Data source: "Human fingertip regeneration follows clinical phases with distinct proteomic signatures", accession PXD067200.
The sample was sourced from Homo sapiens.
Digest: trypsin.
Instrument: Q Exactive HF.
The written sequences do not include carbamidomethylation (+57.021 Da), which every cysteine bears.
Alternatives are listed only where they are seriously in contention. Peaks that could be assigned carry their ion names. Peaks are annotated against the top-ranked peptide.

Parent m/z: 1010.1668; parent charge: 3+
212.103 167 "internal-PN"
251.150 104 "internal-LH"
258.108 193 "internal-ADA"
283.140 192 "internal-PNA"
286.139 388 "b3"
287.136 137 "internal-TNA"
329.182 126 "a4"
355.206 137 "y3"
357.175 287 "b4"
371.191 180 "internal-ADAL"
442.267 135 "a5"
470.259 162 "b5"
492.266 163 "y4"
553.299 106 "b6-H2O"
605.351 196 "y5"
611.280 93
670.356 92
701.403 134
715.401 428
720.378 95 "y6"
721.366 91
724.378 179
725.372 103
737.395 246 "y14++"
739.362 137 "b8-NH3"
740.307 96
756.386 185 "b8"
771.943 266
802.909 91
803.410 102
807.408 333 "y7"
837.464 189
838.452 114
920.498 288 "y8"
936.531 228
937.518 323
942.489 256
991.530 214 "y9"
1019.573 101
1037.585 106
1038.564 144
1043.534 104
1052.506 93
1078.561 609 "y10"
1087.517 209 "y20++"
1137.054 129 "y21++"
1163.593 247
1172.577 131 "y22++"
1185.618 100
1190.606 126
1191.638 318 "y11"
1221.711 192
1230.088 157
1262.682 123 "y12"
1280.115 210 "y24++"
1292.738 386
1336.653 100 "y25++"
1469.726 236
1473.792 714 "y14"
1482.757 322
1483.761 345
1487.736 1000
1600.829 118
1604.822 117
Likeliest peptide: VADALTNAVAH(ox)VDDM(ox)PNALSALSDLHAHK (prob. 65%) or something else (prob. 35%)
Measured neutral mass: 3027.479 Da